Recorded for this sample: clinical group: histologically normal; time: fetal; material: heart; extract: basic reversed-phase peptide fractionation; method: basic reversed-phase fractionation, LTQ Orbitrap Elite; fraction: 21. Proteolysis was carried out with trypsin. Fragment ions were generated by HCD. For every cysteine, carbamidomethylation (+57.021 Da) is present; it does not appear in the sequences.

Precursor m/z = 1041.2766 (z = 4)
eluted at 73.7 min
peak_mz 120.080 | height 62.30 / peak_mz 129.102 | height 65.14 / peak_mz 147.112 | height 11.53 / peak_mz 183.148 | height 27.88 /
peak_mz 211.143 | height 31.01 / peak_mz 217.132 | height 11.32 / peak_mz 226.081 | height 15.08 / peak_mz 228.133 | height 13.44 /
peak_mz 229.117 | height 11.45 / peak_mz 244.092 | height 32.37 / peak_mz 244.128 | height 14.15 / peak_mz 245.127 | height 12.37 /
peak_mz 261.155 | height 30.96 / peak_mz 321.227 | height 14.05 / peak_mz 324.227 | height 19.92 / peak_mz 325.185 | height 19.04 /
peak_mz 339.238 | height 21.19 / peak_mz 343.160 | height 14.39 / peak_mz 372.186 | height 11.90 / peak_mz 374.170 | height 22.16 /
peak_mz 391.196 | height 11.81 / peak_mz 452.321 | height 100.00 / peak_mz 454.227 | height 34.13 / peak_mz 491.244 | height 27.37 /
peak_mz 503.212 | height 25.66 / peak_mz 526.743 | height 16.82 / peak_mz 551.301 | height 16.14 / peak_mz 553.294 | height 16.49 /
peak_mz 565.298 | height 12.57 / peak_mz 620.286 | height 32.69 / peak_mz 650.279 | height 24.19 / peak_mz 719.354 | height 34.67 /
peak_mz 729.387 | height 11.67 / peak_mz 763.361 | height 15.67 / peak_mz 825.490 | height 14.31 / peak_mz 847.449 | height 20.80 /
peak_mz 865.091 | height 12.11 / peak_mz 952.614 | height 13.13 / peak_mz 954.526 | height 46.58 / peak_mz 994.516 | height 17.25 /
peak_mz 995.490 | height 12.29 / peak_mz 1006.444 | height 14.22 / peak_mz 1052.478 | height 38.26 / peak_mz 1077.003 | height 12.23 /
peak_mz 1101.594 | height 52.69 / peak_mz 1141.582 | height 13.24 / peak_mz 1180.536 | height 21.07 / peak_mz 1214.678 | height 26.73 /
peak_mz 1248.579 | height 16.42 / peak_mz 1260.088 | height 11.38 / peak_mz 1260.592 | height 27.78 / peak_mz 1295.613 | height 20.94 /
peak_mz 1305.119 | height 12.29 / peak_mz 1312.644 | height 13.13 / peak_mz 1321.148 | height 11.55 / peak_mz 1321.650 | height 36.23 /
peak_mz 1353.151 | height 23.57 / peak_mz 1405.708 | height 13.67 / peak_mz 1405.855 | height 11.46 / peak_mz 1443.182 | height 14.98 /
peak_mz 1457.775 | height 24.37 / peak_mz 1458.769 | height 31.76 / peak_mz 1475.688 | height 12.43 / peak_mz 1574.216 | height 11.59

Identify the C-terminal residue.
Lysine, K.

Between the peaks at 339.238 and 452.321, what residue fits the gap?
Subtraction gives 113.083, which matches the residue mass of leucine or isoleucine (L/I) (113.084).

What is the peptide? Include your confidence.
KPLIPFEEFINEPLNEVLEM[Oxidation]DKDYTFFKVETENK
Certainty: firm, 99%

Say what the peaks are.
[(120.080, "immonium F"), (129.102, "y1-H2O+"), (147.112, "y1+"), (183.148, "internal PL-CO"), (211.143, "internal PL"), (217.132, "internal PF-CO"), (226.081, "internal NE-H2O"), (228.133, "internal IN"), (229.117, "internal EV"), (244.092, "internal NE"), (244.128, "y2-NH3+"), (245.127, "internal PF"), (261.155, "y2+"), (321.227, "b3-H2O+"), (324.227, "internal PLI"), (325.185, "internal PLN"), (339.238, "b3+"), (343.160, "internal NEV"), (372.186, "y3-H2O+"), (374.170, "internal PFE"), (452.321, "b4+"), (454.227, "internal INEP"), (491.244, "y4+"), (503.212, "internal PFEE"), (551.301, "b9++"), (553.294, "internal PLNEV"), (620.286, "y5+"), (650.279, "internal PFEEF"), (719.354, "y6+"), (729.387, "b12++"), (763.361, "internal PFEEFI"), (825.490, "b7+"), (847.449, "y7+"), (954.526, "b8+"), (994.516, "y8+"), (1077.003, "y17++"), (1101.594, "b9+"), (1141.582, "y9+"), (1214.678, "b10+"), (1295.613, "y21-H2O++"), (1321.148, "y22-CH4SO++"), (1353.151, "y22++"), (1457.775, "b12+"), (1458.769, "b12+ M+1")]

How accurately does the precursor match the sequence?
The theoretical value, m/z 1041.2709, yields a relative error of +5.5 ppm.

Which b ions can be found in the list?
b3, b4, b7, b8, b9, b10 and b12.